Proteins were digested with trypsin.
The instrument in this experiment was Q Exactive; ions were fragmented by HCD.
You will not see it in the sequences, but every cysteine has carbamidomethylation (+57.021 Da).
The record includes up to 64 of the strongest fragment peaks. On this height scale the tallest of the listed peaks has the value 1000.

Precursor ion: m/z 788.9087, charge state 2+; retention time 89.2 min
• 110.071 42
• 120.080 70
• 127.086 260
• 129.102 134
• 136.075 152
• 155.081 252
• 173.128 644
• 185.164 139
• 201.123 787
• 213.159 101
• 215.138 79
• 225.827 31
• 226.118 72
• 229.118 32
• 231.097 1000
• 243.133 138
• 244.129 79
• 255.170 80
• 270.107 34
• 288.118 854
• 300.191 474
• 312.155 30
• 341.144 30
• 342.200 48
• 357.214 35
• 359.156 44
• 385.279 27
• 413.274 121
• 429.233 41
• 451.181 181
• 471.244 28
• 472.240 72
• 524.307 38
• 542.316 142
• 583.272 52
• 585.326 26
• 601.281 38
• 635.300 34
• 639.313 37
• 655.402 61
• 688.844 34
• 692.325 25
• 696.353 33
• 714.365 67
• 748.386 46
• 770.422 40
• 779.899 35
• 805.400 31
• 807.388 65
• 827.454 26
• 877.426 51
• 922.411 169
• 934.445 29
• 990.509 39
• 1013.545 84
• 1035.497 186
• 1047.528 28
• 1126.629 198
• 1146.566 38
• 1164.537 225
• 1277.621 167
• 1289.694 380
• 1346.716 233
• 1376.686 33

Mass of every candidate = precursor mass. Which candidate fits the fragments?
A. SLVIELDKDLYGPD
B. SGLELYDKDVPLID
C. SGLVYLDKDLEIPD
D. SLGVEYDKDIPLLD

A
b and y ions matched in the spectrum: 21 for A, 0 for B, 4 for C and 4 for D.

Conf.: almost certain
Fragment matches:
internal GP-CO: 127.086
immonium Y: 136.075
internal GP: 155.081
a2: 173.128
internal LV-CO: 185.164
b2: 201.123
internal LV: 213.159
internal IE-CO: 215.138
internal LD: 229.118
y2: 231.097
internal IE: 243.133
internal DK: 244.129
y3-H2O: 270.107
y3: 288.118
b3: 300.191
internal VIE: 342.200
internal LDK: 357.214
internal DKD: 359.156
a4: 385.279
b4: 413.274
y4: 451.181
internal IELD: 471.244
internal LDKD: 472.240
b5-H2O: 524.307
b5: 542.316
y11²⁺: 639.313
b6: 655.402
y12²⁺: 688.844
b7: 770.422
p-H2O²⁺: 779.899
y7: 807.388
y8: 922.411
b9: 1013.545
y9: 1035.497
b10: 1126.629
y10: 1164.537
y11: 1277.621
b11: 1289.694
b12: 1346.716
y12: 1376.686